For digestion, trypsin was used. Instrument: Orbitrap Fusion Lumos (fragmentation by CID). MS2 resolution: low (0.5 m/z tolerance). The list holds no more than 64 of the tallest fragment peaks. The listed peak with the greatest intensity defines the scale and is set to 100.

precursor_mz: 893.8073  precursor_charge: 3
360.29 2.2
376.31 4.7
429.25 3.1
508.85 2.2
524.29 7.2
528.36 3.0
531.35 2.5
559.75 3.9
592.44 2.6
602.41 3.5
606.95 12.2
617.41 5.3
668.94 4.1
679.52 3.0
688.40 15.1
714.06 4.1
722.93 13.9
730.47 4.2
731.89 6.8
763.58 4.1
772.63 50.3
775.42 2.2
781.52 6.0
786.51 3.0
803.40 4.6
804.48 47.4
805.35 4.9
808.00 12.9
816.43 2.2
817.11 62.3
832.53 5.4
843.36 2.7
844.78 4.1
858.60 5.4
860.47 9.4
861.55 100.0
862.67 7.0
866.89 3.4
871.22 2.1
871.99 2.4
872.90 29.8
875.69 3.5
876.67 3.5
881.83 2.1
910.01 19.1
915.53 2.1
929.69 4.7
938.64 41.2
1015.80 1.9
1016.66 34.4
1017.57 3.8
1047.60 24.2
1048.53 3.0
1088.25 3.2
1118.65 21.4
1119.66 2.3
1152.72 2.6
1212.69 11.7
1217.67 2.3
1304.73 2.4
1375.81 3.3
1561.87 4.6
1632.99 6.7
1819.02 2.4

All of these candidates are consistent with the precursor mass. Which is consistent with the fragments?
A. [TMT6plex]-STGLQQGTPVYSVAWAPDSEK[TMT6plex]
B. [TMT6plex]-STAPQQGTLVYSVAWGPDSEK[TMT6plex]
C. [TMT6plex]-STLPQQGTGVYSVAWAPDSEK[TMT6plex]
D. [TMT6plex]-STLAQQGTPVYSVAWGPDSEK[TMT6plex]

Answer D: [TMT6plex]-STLAQQGTPVYSVAWGPDSEK[TMT6plex].

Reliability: 99%
Explained peaks: 376.31 is y(1); 592.44 is y(3); 804.48 is y(5); 861.55 is y(6); 1047.60 is y(7); 1118.65 is y(8); 1217.67 is y(9); 1304.73 is y(10); 832.53 is y(13)++; 531.35 is b(3); 602.41 is b(4); 730.47 is b(5); 858.60 is b(6); 915.53 is b(7); 1016.66 is b(8); 1212.69 is b(10); 606.95 is b(10)++; 1375.81 is b(11); 688.40 is b(11)++; 731.89 is b(12)++; 1561.87 is b(13); 781.52 is b(13)++; 1632.99 is b(14); 817.11 is b(14)++; 1819.02 is b(15); 910.01 is b(15)++; 938.64 is b(16)++; 1088.25 is b(19)++; 1152.72 is b(20)++; 786.51 is y(5)-H2O; 679.52 is b(11)-H2O++; 722.93 is b(12)-H2O++; 772.63 is b(13)-H2O++; 808.00 is b(14)-H2O++; 929.69 is b(16)-H2O++; 805.35 is y(5) isotope; 862.67 is y(6) isotope; 1017.57 is b(8) isotope; 1048.53 is y(7) isotope; 1119.66 is y(8) isotope